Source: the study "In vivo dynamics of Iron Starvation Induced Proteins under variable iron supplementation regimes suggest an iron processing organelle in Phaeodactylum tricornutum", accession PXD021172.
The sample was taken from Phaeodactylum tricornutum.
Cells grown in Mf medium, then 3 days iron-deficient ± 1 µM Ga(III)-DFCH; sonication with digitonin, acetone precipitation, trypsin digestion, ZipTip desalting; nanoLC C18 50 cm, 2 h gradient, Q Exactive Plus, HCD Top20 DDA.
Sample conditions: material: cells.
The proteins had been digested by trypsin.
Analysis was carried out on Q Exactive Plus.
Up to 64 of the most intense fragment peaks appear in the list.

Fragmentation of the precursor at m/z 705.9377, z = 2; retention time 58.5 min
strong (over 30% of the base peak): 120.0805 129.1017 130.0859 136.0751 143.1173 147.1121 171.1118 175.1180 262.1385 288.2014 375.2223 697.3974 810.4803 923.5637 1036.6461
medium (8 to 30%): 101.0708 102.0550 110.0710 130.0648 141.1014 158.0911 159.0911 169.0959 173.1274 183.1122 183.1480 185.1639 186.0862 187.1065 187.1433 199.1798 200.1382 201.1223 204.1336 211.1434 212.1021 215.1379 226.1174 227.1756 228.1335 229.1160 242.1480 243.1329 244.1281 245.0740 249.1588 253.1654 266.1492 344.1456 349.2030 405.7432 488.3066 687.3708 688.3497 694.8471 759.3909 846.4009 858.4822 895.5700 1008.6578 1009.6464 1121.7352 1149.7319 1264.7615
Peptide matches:
1) IRE[+57.0215]VAALLLIDK	leaning
Annotation: 129.1017 = y1-H2O+, 130.0859 = y1-NH3+, 147.1121 = y1+, 242.1480 = internal VAA, 244.1281 = y2-H2O+, 253.1654 = b2-NH3+, 262.1385 = y2+, 349.2030 = b6++, 375.2223 = y3+, 405.7432 = b7++, 488.3066 = y4+, 697.3974 = b6+, 810.4803 = b7+, 895.5700 = a8+, 923.5637 = b8+, 1008.6578 = a9+, 1036.6461 = b9+, 1121.7352 = a10+, 1149.7319 = b10+, 1264.7615 = b11+